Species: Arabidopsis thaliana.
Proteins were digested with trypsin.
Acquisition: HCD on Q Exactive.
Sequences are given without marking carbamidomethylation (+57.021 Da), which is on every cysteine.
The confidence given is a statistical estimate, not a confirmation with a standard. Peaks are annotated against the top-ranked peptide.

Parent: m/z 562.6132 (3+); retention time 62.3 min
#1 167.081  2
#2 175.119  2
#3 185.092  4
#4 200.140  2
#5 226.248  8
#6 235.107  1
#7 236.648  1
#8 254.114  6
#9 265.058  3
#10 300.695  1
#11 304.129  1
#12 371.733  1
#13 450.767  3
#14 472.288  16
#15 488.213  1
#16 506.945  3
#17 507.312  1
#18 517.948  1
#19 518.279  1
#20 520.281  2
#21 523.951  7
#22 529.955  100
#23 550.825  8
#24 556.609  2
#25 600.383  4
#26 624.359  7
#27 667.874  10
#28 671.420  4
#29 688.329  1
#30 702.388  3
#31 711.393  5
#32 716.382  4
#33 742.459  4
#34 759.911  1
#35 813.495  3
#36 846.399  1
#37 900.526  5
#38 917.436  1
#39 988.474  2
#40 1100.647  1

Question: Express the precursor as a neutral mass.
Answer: It is 1684.818 Da, since (m/z − 1.00728) × 3 gives that value.

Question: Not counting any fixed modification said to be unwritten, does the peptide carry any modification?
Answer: Yes; phosphorylation on S1.

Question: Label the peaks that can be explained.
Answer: 175.119 -> y1 +R, 472.288 -> y4 +PTV, 236.648 -> y4^2, 600.383 -> y5 +K, 300.695 -> y5^2, 671.420 -> y6 +A, 742.459 -> y7 +A, 371.733 -> y7^2, 813.495 -> y8 +A, 900.526 -> y9 +S, 450.767 -> y9^2, 507.312 -> y10^2 +I, 1100.647 -> y11 +S, 550.825 -> y11^2, 624.359 -> y12^2 +F, 667.874 -> y13^2 +S, 711.393 -> y14^2 +S, 759.911 -> y15^2 +P, 506.945 -> y15^3, 265.058 -> b2 +S[Phospho]P, 702.388 -> y14-H2O^2, 167.081 -> b2-H3PO4, 254.114 -> b3-H3PO4, 488.213 -> b5-H3PO4, 688.329 -> b7-H3PO4, 846.399 -> b9-H3PO4, 917.436 -> b10-H3PO4, 988.474 -> b11-H3PO4, 529.955 -> p-H3PO4^3, 556.609 -> p-H2O^3, 185.092 -> int. PS, 200.140 -> int. AK, 235.107 -> int. SF

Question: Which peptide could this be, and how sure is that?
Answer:
* S[Phospho]PSSFSISAAAKPTVR	95%